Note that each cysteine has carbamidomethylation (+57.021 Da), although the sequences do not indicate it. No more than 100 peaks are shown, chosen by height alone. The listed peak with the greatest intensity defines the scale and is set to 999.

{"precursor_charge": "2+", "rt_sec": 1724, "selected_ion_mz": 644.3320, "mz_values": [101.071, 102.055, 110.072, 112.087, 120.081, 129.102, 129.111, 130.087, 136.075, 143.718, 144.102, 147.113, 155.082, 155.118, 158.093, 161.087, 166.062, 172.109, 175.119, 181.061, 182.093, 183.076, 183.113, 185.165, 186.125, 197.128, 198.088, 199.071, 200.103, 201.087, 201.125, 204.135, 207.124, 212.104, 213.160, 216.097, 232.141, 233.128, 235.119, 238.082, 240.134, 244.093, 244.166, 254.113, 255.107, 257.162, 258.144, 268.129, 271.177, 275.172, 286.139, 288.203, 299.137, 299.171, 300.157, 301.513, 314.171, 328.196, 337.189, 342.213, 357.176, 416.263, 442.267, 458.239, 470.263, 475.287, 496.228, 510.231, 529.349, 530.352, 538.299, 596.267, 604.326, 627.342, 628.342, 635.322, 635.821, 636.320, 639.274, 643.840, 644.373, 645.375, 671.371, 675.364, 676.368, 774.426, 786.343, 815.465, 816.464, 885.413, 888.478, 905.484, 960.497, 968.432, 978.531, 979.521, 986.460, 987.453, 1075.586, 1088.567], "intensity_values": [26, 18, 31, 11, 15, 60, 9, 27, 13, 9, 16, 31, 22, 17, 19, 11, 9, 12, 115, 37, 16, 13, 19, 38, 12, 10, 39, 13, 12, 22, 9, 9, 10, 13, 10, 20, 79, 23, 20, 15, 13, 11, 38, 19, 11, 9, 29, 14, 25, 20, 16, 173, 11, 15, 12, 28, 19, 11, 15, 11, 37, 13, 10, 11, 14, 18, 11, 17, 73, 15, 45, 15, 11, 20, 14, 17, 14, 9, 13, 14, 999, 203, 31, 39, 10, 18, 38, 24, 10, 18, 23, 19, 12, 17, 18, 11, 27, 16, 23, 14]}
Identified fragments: y1 +K = 147.113, y2 +Q = 275.172, y4 +SL = 475.287, y5 +E = 604.326, y6 +A = 675.364, y7 +V = 774.426, y8 +N = 888.478, y10 +AE = 1088.567, b2 +QA = 200.103, y1-H2O = 129.102, y1-NH3 = 130.087, y2-H2O = 257.162, y2-NH3 = 258.144, b2-H2O = 182.093, b2-NH3 = 183.076, b3-NH3 = 254.113, b6-NH3 = 596.267, a1 = 101.071, a2 = 172.109, precursor-H2O(2+) = 635.322, immonium E = 102.055, precursor-H2O(2+)+i = 635.821, precursor-H2O(2+)+2i = 636.320, y6+i = 676.368
Sequences that fit:
#1 QAAENVAESLQK (near certain, 99%)
Modifications: none
Mass error: +2.2 ppm
Backbone bonds with an ion: 8 of 11
Measured neutral mass: 1286.649 Da
Stretches of unproven order: Q1-A2, A3-E4, S9-L10

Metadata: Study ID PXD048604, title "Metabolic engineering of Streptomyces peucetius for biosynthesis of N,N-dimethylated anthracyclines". Taxon: Streptomyces peucetius subsp. caesius. Biomass lysed in SDS buffer, chloroform-methanol precipitation, RapiGest, DTT/iodoacetamide, trypsin digestion, StageTip C18 desalting; nanoLC (HSS T3 C18) on Q Exactive HF, positive DDA, MaxQuant LFQ. The digestion used trypsin. Data were collected with HCD fragmentation on Q Exactive HF.